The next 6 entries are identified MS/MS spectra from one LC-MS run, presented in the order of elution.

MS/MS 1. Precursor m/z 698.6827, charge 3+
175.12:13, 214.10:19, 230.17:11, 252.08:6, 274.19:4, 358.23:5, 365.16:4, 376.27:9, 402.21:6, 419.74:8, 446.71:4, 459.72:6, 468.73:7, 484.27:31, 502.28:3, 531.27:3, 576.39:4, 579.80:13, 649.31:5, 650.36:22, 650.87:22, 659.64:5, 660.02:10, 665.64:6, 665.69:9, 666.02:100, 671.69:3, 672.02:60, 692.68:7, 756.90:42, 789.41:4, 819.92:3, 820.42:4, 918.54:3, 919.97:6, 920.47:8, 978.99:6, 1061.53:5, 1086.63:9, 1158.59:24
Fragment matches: 175.12 = y1, 1061.53 = y11, 531.27 = y11^2, 1158.59 = y12, 579.80 = y12^2, 756.90 = y15^2, 358.23 = b1, 468.73 = b6^2, 402.21 = y3-NH3, 819.92 = y17-H3PO4^2, 484.27 = b3-H3PO4, 419.74 = b6-H3PO4^2, 459.72 = b6-H2O^2, 789.41 = b15-H3PO4^2, 666.02 = prec-H3PO4^3, 692.68 = prec-H2O^3, 230.17 = whole tag, 820.42 = y17-H3PO4^2 13C
Possible peptides:
* [TMT6plex]-QGS[Phospho]PTRPPSGGTGVSPFR 90%
Formula: C84[13C]4H142N26[15N]O30P
Error: +0.2 ppm
Share of listed intensity explained: 56%
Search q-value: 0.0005
Protein: USP6 N-terminal-like protein (usp6nl, A0A8M2BC35)
Species: Danio rerio
Order taken from the database: G2-S3, P4-R6, P8-F17

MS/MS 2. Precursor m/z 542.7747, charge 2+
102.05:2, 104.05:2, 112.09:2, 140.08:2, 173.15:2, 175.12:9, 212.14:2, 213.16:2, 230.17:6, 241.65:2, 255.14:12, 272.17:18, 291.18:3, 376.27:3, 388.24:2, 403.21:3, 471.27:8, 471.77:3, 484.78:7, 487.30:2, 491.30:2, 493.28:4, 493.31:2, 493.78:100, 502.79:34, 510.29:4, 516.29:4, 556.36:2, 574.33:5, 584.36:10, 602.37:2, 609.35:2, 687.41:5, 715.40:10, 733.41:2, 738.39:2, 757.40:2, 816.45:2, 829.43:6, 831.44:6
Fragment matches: 175.12 = y1, 272.17 = y2, 403.21 = y3, 516.29 = y4, 388.24 = b2, 255.14 = y2-NH3, 471.27 = b3-H3PO4, 584.36 = b4-H3PO4, 715.40 = b5-H3PO4, 493.78 = prec-H3PO4^2, 104.05 = immonium M, 112.09 = immonium R-NH3, 230.17 = whole tag
Possible peptides:
* [TMT6plex]-TGT[Phospho]LMPR 90%
* [TMT6plex]-T[Phospho]GTLMPR 5%
The fragments leave the site open.
Formula: C40[13C]4H79N11[15N]O15PS
Error: -0.2 ppm
Share of listed intensity explained: 63%
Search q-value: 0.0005
Protein: Myosin-IIIb isoform X1 (LOC556989, A0A8N7T6I8)
Species: Danio rerio
Order taken from the database: T1-G2

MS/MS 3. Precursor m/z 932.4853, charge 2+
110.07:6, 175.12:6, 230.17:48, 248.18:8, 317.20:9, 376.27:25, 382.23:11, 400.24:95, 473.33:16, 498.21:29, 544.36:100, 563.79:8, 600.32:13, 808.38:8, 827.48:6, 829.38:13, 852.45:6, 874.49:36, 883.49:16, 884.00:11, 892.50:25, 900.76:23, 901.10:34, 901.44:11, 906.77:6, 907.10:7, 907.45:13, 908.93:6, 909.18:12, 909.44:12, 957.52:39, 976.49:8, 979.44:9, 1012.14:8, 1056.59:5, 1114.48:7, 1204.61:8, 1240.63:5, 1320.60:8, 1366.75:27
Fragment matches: 376.27 = y1, 544.36 = y3, 957.52 = y8, 1056.59 = y9, 1366.75 = y12, 317.20 = b1, 498.21 = b2, 808.38 = b5, 907.45 = b6, 1320.60 = b11, 400.24 = b2-H3PO4, 883.49 = prec-H3PO4^2, 230.17 = whole tag
Possible peptides:
* [TMT6plex]-ST[Phospho]PVNVPGSGDPAK[TMT6plex] 85%
Formula: C72[13C]8H133N18[15N]2O28P
Error: +0.8 ppm
Share of listed intensity explained: 57%
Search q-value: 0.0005
Protein: Epidermal growth factor receptor substrate 15-like 1 isoform X1 (eps15l1a, A0A8M9PFY2)
Species: Danio rerio
Order taken from the database: P3-N5, P7-D11, P12-A13

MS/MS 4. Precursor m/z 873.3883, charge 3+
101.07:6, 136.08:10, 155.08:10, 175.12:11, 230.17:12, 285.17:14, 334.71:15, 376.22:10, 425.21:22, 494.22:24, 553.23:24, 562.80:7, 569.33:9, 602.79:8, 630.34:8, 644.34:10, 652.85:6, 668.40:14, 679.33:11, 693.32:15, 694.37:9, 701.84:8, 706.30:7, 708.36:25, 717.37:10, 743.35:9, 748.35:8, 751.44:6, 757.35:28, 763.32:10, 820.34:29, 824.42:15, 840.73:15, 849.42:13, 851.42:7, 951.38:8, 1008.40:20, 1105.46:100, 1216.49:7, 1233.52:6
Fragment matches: 175.12 = y1, 494.22 = y4, 706.30 = y6, 763.32 = y7, 820.34 = y8, 951.38 = y9, 1008.40 = y10, 1105.46 = y11, 553.23 = y11^2, 1233.52 = y12, 693.32 = b10^2, 757.35 = b11^2, 1216.49 = y12-NH3, 569.33 = b3-H3PO4, 285.17 = b3-H3PO4^2, 668.40 = b4-H3PO4, 334.71 = b4-H3PO4^2, 849.42 = b5-H2O, 425.21 = b5-H2O^2, 562.80 = b9-H3PO4^2, 602.79 = b9-H2O^2, 644.34 = b10-H3PO4^2, 708.36 = b11-H3PO4^2, 748.35 = b11-H2O^2, 840.73 = prec-H3PO4^3, 155.08 = internal PG, 101.07 = immonium Q, 136.08 = immonium Y, 230.17 = whole tag
Possible peptides:
* [TMT6plex]-RNS[Phospho]VTPNSGYQPGMGGPDMMGR 99%
Formula: C101[13C]4H170N32[15N]O37PS3
Error: -0.3 ppm
Share of listed intensity explained: 83%
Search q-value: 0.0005
Protein: AT-rich interactive domain-containing protein 1A (arid1ab, A0A8M9PSC1)
Species: Danio rerio
Order taken from the database: R1-Y10, P17-D18, M19-G21

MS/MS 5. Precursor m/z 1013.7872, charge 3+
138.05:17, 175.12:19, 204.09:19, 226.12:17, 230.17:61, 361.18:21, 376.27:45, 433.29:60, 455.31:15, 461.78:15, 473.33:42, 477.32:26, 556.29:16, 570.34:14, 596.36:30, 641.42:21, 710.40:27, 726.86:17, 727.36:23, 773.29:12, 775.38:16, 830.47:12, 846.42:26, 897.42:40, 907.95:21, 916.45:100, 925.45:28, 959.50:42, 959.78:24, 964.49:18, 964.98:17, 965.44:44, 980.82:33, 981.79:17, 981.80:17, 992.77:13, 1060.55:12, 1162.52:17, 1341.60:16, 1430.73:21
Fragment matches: 376.27 = y1, 433.29 = y2, 596.36 = y3, 710.40 = y4, 1341.60 = y10, 775.38 = b4, 846.42 = b5, 959.50 = b6, 1060.55 = b7, 230.17 = whole tag
Possible peptides:
* [Acetyl]-MDK[TMT6plex]EALTS[Phospho]ENEVSGDDQENYGK[TMT6plex] 85%
Formula: C117[13C]8H198N29[15N]2O52PS
Error: -2.4 ppm
Share of listed intensity explained: 32%
Protein: Caspase-7 isoform X1 (casp7, A0AC58GVI2)
Species: Danio rerio
Order taken from the database: M1-E4, S8-V12, S13-E18

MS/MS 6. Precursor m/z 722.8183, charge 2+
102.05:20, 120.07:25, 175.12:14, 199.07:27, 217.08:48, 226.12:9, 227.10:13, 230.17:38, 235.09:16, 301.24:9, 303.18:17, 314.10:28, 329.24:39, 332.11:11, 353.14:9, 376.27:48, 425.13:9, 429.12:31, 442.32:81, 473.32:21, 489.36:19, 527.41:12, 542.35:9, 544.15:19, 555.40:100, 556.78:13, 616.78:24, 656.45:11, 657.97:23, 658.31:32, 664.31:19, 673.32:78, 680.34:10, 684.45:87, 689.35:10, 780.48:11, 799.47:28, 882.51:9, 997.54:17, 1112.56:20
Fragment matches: 120.07 = y1, 235.09 = y2, 329.24 = b1, 442.32 = b2, 555.40 = b3, 684.45 = b4, 799.47 = b5, 102.05 = y1-H2O, 217.08 = y2-H2O, 332.11 = y3-H2O, 882.51 = b6-H3PO4, 997.54 = b7-H3PO4, 1112.56 = b8-H3PO4, 301.24 = a1, 527.41 = a3, 656.45 = a4, 230.17 = whole tag
Possible peptides:
* [TMT6plex]-VLIEDT[Phospho]DDDT 99%
Formula: C54[13C]4H95N11[15N]O28P
Error: -0.0 ppm
Share of listed intensity explained: 54%
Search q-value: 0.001
Order taken from the database: T6-D8

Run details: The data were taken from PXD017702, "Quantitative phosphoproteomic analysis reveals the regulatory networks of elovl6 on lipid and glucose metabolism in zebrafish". Sampled organism(s): Danio rerio. Recorded for this sample: material: liver; extract: IMAC phosphopeptide enrichment; tmt mix: wild type and elovl6 knockout livers. Cleaved with trypsin. Instrument: Q Exactive Plus (fragmentation by HCD).